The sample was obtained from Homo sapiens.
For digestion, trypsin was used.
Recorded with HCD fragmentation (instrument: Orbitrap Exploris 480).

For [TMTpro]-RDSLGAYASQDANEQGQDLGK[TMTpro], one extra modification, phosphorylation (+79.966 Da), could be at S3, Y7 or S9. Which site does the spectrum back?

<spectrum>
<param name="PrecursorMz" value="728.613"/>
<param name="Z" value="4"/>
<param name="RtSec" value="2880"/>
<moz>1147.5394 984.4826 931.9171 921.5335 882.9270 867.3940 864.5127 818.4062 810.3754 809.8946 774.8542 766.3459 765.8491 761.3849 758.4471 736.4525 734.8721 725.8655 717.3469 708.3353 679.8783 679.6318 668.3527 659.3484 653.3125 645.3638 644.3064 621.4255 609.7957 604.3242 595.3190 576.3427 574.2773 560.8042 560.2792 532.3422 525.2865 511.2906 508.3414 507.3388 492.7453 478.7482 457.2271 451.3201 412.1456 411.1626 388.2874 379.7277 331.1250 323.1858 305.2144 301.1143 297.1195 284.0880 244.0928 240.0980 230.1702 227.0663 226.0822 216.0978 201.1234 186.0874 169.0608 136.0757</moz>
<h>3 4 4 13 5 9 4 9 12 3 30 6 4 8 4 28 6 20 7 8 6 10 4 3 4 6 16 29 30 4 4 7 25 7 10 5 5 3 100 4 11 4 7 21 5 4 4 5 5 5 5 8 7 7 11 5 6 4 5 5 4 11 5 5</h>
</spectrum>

It sits on S3: [TMTpro]-RDS[Phospho]LGAYASQDANEQGQDLGK[TMTpro]. Take b5++ at 457.2271, b6++ at 492.7453 and b6+ at 984.4826: this evidence fits S3 and not Y7. b6++ at 492.7453, b7++ at 574.2773 and b8++ at 609.7957 can be explained by S3 but not by S9.

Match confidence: highly likely, 90%
What each peak is:
immonium Y 136.0757
int(AN) 186.0874
int(SQ) 216.0978
int(QD) 244.0928
int(DAN) 301.1143
whole tag 305.2144
b3-H3PO4++ 323.1858
int(SQD) 331.1250
b4-H3PO4++ 379.7277
y1+ 451.3201
b5++ 457.2271
b6++ 492.7453
y2+ 508.3414
b7-H3PO4++ 525.2865
b8-H3PO4++ 560.8042
b7++ 574.2773
b2+ 576.3427
b9-H3PO4++ 604.3242
b8++ 609.7957
y3+ 621.4255
b9-H2O++ 644.3064
b3-H3PO4+ 645.3638
b9++ 653.3125
b10-H3PO4++ 668.3527
b10-H2O++ 708.3353
b10++ 717.3469
b11-H3PO4++ 725.8655
y4+ 736.4525
b4-H3PO4+ 758.4471
b12-H3PO4++ 761.3849
b11-H2O++ 765.8491
b11-NH3++ 766.3459
b11++ 774.8542
b12++ 810.3754
b13-H3PO4++ 818.4062
y5+ 864.5127
b13++ 867.3940
y6+ 921.5335
b14++ 931.9171
b6+ 984.4826
b7+ 1147.5394